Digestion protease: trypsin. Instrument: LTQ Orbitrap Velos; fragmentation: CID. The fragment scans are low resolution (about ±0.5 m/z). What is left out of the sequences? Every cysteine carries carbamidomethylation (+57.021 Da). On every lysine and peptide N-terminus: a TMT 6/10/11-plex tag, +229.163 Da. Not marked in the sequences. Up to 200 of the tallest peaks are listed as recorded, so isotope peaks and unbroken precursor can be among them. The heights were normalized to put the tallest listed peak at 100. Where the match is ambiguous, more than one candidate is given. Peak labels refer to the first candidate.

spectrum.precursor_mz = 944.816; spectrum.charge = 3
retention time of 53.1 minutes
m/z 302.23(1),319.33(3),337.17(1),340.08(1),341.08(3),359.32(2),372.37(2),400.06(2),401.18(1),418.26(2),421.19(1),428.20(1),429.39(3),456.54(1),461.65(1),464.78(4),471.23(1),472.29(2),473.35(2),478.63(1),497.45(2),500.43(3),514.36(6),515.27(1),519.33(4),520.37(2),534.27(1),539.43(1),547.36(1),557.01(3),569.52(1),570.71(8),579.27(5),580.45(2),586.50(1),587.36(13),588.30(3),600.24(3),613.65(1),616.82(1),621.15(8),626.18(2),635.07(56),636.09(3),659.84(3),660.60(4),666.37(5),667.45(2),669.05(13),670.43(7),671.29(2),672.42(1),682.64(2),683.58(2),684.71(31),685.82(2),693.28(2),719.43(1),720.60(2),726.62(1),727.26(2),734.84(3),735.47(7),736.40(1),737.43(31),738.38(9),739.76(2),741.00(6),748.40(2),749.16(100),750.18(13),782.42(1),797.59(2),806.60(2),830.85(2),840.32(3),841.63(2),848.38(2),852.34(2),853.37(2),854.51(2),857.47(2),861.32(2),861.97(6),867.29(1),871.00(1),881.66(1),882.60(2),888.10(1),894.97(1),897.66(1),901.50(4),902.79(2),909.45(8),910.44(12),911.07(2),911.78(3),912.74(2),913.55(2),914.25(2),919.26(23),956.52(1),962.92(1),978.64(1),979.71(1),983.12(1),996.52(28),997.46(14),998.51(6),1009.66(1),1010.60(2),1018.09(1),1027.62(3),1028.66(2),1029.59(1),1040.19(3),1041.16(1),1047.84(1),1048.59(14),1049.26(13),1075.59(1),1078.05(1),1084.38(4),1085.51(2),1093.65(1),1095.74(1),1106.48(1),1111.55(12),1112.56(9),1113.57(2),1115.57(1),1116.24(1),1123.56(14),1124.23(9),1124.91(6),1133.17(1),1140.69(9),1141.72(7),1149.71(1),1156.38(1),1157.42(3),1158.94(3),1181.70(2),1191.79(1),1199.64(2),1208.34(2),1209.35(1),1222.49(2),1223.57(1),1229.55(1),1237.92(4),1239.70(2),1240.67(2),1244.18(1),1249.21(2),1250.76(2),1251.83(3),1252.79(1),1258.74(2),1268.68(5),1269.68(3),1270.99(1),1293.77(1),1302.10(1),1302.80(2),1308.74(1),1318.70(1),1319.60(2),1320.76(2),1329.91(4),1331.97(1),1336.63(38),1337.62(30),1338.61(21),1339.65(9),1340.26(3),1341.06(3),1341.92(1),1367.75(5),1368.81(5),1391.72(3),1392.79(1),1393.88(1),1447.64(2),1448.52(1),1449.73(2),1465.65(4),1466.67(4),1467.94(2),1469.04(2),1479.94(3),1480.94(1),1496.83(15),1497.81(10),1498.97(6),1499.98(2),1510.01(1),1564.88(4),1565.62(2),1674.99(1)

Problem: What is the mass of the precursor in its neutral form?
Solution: 2831.426 Da, which is the difference m/z − 1.00728 multiplied by 3.

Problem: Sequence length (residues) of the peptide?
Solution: A total of 24 residues.

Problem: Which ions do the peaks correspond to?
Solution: 749.16 [b11²⁺]; 635.07 [b9²⁺]; 1336.63 [y13]; 737.43 [y7]; 684.71 [b10²⁺]; 1337.62 [y13 M+1]; 996.52 [y10]; 919.26 [b14²⁺]; 1496.83 [b11]; 997.46 [y10 M+1]; 1048.59 [b17²⁺]; 1123.56 [y21²⁺]; 669.05 [y13²⁺]; 587.36 [b3]; 910.44 [b14-H2O²⁺ or b14-NH3²⁺]; 1111.55 [y11]; 1497.81 [b11 M+1]; 738.38 [y7 M+1]; 1112.56 [y11 M+1]; 1140.69 [b8]; 909.45 [y9]; 1141.72 [b8 M+1]; 514.36 [b7²⁺]; 1367.75 [b10]; 666.37 [y6]; 1368.81 [b10 M+1]; 1268.68 [b9]; 519.33 [y5]; 1466.67 [y14 M+1]; 1564.88 [y15]; 1465.65 [y14]; 1269.68 [b9 M+1]; 1027.62 [b7]; 588.30 [b3 M+1]; 319.33 [y3]; 359.32 [b1]; 418.26 [y4]; 797.59 [b12²⁺]; 1239.70 [y12]; 1250.76 [b9-H2O]; 667.45 [y6 M+1]; 1028.66 [b7 M+1]; 520.37 [y5 M+1]; 1240.67 [y12 M+1]

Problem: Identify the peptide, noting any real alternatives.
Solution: ELDRNVALQVEPQDSGDAFTVSGR - 98%

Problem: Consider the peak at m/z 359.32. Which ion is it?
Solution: The m/z 359.32 peak is b1, meaning the first residue (E), charge 1+.

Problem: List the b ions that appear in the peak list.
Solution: b1, b3, b7, b8, b9, b10, b11, b12, b14 and b17.

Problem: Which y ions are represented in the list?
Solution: y3, y4, y5, y6, y7, y9, y10, y11, y12, y13, y14, y15 and y21.

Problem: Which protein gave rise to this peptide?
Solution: Tr-type G domain-containing protein (PECAL_3P10250, A0A8J2WJI0), residues 386 to 409.